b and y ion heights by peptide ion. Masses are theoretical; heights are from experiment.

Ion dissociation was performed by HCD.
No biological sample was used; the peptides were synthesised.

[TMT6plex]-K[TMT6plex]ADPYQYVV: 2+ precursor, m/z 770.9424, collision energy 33
```text
217.155/4% [y2]
435.776/3% [b4++]
517.308/16% [b5++]
581.337/100% [b6++]
587.428/3% [b1]
658.465/2% [b2]
662.869/62% [b7++]
712.403/20% [b8++]
768.393/1% [y6]
773.492/20% [b3]
1033.608/4% [b5]
1161.667/4% [b6]
1324.730/1% [b7]
```

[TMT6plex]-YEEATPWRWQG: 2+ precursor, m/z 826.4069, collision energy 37
```text
204.098/7% [y2]
390.177/5% [y3]
393.234/27% [b1]
522.276/40% [b2]
546.278/7% [y4]
631.822/20% [b8++]
651.319/56% [b3]
722.356/60% [b4]
823.404/100% [b5]
829.410/47% [y6]
930.458/10% [y7]
1001.495/34% [y8]
1106.536/12% [b7]
1130.538/26% [y9]
1259.580/31% [y10]
```

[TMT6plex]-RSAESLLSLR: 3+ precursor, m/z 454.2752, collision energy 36
```text
175.119/100% [y1]
193.639/17% [b1++]
237.155/11% [b2++]
244.663/3% [y4++]
272.674/5% [b3++]
288.203/9% [y2]
301.205/2% [y5++]
337.195/36% [b4++]
375.235/72% [y3]
380.711/38% [b5++]
386.271/3% [b1]
437.253/61% [b6++]
488.319/97% [y4]
493.795/57% [b7++]
537.311/64% [b8++]
544.340/2% [b3]
593.853/10% [b9++]
601.403/29% [y5]
673.383/6% [b4]
688.435/44% [y6]
760.415/12% [b5]
817.478/9% [y7]
873.499/20% [b6]
888.515/12% [y8]
975.547/11% [y9]
986.583/4% [b7]
1073.615/8% [b8]
```

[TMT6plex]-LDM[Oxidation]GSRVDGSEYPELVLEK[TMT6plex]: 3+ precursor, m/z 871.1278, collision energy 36
```text
343.254/12% [b1]
376.276/54% [y1]
453.239/15% [b6++]
458.281/48% [b2]
502.773/4% [b7++]
505.318/44% [y2]
560.287/100% [b8++]
588.798/2% [b9++]
618.402/71% [y3]
696.835/12% [b11++]
717.471/38% [y4]
778.367/8% [b12++]
830.555/27% [y5]
891.414/17% [b14++]
932.007/4% [y14++]
947.956/12% [b15++]
959.597/8% [y6]
975.523/2% [y15++]
997.491/6% [b16++]
1004.033/10% [y16++]
1004.540/10% [b7]
1056.650/48% [y7]
1077.551/6% [y17++]
1118.554/4% [b18++]
1119.567/6% [b8]
1219.714/12% [y8]
1348.756/2% [y9]
1492.810/56% [y11]
1607.837/6% [y12]
```

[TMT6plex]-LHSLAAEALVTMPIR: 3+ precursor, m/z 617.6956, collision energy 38
```text
175.119/14% [y1]
240.660/17% [b2++]
284.176/42% [b3++]
340.718/48% [b4++]
343.254/10% [b1]
376.237/100% [b5++]
385.256/20% [y3]
411.755/50% [b6++]
476.277/66% [b7++]
480.313/18% [b2]
511.795/35% [b8++]
516.296/17% [y4]
567.345/29% [b3]
568.337/8% [b9++]
617.344/65% [y5]
680.429/17% [b4]
716.412/53% [y6]
751.466/20% [b5]
822.503/10% [b6]
829.496/30% [y7]
900.534/21% [y8]
951.546/9% [b7]
1022.583/9% [b8]
1029.576/11% [y9]
1100.613/7% [y10]
1135.667/1% [b9]
1171.650/5% [y11]
```

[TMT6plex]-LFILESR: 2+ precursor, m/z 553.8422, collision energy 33
```text
175.119/15% [y1]
262.151/100% [y2]
343.254/19% [b1]
391.194/1% [y3]
490.323/16% [b2]
504.278/4% [y4]
603.407/21% [b3]
617.362/4% [y5]
716.491/27% [b4]
764.430/19% [y6]
845.533/54% [b5]
932.565/6% [b6]
```

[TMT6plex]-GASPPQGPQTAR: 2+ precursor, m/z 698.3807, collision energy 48
```text
175.119/46% [y1]
246.156/13% [y2]
287.192/54% [b1]
347.204/6% [y3]
358.229/57% [b2]
427.728/2% [y8++]
445.261/100% [b3]
542.314/5% [b4]
555.289/8% [y11++]
572.315/10% [y5]
629.337/17% [y6]
757.395/5% [y7]
767.425/15% [b6]
824.446/12% [b7]
854.448/15% [y8]
951.501/18% [y9]
1038.533/5% [y10]
1109.570/2% [y11]
```

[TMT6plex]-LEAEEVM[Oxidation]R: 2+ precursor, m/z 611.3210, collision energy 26
```text
175.119/97% [y1]
322.154/4% [y2]
343.254/67% [b1]
421.223/84% [y3]
472.297/72% [b2]
543.334/25% [b3]
550.265/42% [y4]
672.377/74% [b4]
750.345/27% [y6]
801.419/100% [b5]
879.388/26% [y7]
900.488/52% [b6]
1047.523/28% [b7]
```

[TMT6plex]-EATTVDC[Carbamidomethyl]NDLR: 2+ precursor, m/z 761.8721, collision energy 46
```text
175.119/57% [y1]
288.203/100% [y2]
359.213/35% [b1]
403.230/2% [y3]
430.250/20% [b2]
517.273/1% [y4]
531.298/20% [b3]
632.345/21% [b4]
677.304/17% [y5]
731.414/4% [b5]
792.331/2% [y6]
846.441/12% [b6]
891.399/1% [y7]
1164.531/2% [y10]
```

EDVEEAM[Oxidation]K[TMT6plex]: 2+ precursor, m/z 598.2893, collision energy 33
```text
245.077/100% [b2]
344.145/31% [b3]
362.199/5% [y4++]
376.276/84% [y1]
473.188/17% [b4]
476.255/6% [y6++]
523.311/58% [y2]
594.348/78% [y3]
673.268/4% [b6]
723.391/50% [y4]
852.433/19% [y5]
```

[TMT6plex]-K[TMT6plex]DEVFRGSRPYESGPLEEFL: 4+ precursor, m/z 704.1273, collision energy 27
```text
132.102/10% [y1]
279.170/20% [y2]
351.731/1% [b2++]
617.371/6% [b6++]
641.688/3% [b12+++]
689.706/2% [b14+++]
702.455/1% [b2]
759.751/11% [b16+++]
802.765/30% [b17+++]
845.780/100% [b18+++]
894.802/21% [b19+++]
```

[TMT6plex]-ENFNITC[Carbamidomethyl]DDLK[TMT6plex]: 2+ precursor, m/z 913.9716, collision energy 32
```text
359.213/32% [b1]
376.276/74% [y1]
473.256/30% [b2]
489.360/100% [y2]
604.387/49% [y3]
620.324/22% [b3]
719.414/14% [y4]
734.367/57% [b4]
847.451/37% [b5]
879.444/23% [y5]
948.499/15% [b6]
980.492/51% [y6]
1093.576/16% [y7]
1108.529/6% [b7]
1207.619/20% [y8]
1223.556/33% [b8]
1338.583/55% [b9]
1354.687/10% [y9]
1451.667/13% [b10]
1468.730/19% [y10]
```